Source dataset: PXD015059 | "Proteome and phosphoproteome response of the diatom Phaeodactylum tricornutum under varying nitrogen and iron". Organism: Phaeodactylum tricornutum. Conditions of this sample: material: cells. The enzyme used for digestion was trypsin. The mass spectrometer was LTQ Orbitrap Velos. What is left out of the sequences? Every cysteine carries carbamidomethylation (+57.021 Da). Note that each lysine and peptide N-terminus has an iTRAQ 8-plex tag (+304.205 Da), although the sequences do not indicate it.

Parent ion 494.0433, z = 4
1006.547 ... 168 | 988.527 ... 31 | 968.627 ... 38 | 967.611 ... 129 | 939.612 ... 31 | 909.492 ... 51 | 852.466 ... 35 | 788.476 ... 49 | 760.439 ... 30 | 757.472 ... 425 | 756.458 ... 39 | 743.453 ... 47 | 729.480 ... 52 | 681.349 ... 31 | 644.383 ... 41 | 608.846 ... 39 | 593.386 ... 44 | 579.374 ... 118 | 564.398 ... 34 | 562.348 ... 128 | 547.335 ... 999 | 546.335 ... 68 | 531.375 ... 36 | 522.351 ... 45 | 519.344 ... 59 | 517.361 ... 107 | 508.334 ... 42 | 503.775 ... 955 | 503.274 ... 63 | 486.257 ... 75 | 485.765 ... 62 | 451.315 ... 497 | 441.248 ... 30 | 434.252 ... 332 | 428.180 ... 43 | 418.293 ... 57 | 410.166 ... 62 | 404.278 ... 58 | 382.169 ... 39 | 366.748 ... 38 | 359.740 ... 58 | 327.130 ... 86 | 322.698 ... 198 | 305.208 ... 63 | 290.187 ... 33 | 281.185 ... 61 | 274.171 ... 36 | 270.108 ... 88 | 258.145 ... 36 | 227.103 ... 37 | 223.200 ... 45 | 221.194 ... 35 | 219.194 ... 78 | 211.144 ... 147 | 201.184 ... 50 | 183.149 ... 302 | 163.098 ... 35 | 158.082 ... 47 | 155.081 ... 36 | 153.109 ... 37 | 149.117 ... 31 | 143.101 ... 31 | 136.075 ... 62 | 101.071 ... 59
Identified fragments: 547.335 -> b_2, 503.775 -> y_7 2+, 451.315 -> y_1, 757.472 -> b_4, 434.252 -> b_1, 183.149 -> internal LP-CO, 1006.547 -> y_7, 211.144 -> internal LP, 967.611 -> b_6, 562.348 -> y_2-NH3, 579.374 -> y_2, 270.108 -> internal PGD, 327.130 -> internal PGDG, 519.344 -> a_2, 101.071 -> Q immonium, 729.480 -> a_4, 909.492 -> y_6, 644.383 -> b_3, 608.846 -> y_9 2+, 155.081 -> internal PG, 852.466 -> y_5, 290.187 -> y_2 2+, 939.612 -> a_6, 988.527 -> y_7-H2O
Proposed peptides:
1. ELPLPIPGDGTQK (99%)
Modified residues: only the fixed ones
Formula: C75[13C]14H149N21[15N]2O26
Calculated monoisotopic mass: 1972.1455 Da
Error: -0.7 ppm
Cleavages seen: 9 of 12
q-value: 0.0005
Protein match: NAD-dependent epimerase/dehydratase domain-containing protein (PTTT1_LOCUS5212, A0A8J9S034)
Position in protein: 231-243
Residues the ladder does not order: P5-I6, D9-T11